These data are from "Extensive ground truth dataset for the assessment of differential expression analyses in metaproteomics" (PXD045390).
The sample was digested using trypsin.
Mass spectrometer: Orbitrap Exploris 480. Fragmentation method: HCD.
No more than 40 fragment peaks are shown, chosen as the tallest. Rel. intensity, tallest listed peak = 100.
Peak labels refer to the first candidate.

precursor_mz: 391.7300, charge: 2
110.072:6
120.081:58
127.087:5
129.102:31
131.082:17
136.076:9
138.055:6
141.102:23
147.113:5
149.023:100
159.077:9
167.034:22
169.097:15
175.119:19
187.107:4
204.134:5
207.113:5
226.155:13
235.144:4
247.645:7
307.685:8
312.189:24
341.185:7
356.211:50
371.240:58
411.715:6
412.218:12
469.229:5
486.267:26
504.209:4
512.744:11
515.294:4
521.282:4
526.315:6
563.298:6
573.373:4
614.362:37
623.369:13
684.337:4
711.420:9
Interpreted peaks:
  141.102 a2
  169.097 b2
  175.119 y1
  307.685 y5++
  356.211 y6++
  371.240 y3
  412.218 b4
  486.267 y4
  614.362 y5
  711.420 y6
Candidate peptides:
1. APKDPVR, probability 0.98
Modifications: none
Theoretical neutral mass: 781.4446 Da
Precursor mass error: +1.0 ppm
Backbone bonds with an ion: 5 of 6
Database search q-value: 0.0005
Observed mass: 781.445 Da
Termini: one end was not made by the enzyme